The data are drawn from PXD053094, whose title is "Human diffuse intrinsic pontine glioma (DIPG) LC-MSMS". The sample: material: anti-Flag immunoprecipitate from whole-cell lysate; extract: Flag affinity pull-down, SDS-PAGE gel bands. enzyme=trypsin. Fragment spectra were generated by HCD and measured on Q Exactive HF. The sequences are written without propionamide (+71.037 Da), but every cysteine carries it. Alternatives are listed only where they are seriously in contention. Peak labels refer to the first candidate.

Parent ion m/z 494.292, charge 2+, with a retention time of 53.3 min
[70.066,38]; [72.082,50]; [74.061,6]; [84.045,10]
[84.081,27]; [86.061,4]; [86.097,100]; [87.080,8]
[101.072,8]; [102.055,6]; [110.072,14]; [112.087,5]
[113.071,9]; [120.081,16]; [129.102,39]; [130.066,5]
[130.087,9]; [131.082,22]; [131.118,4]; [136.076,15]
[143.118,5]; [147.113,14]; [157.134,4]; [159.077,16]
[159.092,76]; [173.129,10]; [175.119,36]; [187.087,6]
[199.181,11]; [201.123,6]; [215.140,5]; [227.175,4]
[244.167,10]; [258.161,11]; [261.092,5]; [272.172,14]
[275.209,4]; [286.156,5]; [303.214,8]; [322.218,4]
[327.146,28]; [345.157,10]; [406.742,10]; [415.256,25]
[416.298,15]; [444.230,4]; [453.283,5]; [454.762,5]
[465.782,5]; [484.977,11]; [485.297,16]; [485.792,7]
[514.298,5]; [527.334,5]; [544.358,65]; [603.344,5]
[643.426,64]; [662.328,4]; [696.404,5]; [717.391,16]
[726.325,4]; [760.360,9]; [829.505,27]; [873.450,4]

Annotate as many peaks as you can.
- 175.119: y1 +R
- 303.214: y2 +K
- 416.298: y3 +L
- 544.358: y4 +Q
- 643.426: y5 +V
- 322.218: y5²⁺
- 829.505: y6 +W
- 415.256: y6²⁺
- 465.782: y7²⁺ +T
- 159.077: b2 +GT
- 345.157: b3 +W
- 444.230: b4 +V
- 527.334: y4-NH3
- 406.742: y6-NH3²⁺
- 327.146: b3-H2O
- 131.082: a2
- 258.161: int. WV-CO
- 286.156: int. WV
- 72.082: V immonium
- 74.061: T immonium
- 84.045: Q-NH3 immonium
- 84.081: K-NH3 immonium
- 86.097: L/I immonium
- 101.072: Q immonium
- 112.087: R-NH3 immonium
- 159.092: W immonium

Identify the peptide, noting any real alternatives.
GTWVQLKR
Posterior probability: 99%
Next best: -

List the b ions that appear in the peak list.
b2, b3 and b4.

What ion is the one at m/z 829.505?
The annotation at m/z 829.505 is y6, which stands for the last 6 residues (WVQLKR), charge 1+.

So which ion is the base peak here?
m/z 86.097 is identified as L/I immonium, representing the immonium ion of leucine or isoleucine.

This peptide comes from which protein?
Large ribosomal subunit protein eL21 (RPL21, P46778), residues 123 to 130.